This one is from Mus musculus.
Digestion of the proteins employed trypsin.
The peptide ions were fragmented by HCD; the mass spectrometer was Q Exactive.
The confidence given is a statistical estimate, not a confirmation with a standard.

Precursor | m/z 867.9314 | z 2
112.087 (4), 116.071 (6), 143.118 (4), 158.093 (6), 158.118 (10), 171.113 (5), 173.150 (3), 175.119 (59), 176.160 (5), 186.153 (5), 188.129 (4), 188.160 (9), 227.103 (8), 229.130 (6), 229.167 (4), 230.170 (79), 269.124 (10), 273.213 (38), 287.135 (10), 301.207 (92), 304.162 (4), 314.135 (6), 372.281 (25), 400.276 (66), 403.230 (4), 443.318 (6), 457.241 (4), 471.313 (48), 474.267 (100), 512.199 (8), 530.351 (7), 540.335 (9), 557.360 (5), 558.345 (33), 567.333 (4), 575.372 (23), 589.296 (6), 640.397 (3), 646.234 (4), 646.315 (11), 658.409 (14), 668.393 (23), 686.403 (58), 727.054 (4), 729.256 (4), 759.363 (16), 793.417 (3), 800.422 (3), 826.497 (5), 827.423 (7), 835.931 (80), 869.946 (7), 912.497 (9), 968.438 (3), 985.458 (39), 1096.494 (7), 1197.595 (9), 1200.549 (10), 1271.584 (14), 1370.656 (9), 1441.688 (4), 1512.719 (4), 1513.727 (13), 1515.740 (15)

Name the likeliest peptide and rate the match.
  [TMT6plex]-AVASQPESM[Oxidation]DAVER (99%)

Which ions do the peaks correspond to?
112.087,Imm-R-NH3
143.118,int(VA-CO)
158.093,y1-NH3
171.113,int(VA)
175.119,y1
227.103,int(PE)
230.170,cleaved tag
273.213,a1
287.135,y2-NH3
301.207,b1
304.162,y2
314.135,int(PES)
372.281,a2
400.276,b2
403.230,y3
443.318,a3
457.241,y4-NH3
471.313,b3
474.267,y4
530.351,a4
540.335,b4-H2O
558.345,b4
589.296,y5
658.409,a5
668.393,b5-H2O
686.403,b5
759.363,y7-CH4SO
835.931,prec-CH4SO^2
912.497,b7
985.458,y9-CH4SO
1197.595,b10-CH4SO
1200.549,y11-CH4SO
1271.584,y12-CH4SO
1370.656,y13-CH4SO

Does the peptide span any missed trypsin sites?
None present.

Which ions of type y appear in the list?
y1, y2, y3, y4 and y5.

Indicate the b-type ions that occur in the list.
b1, b2, b3, b4, b5 and b7.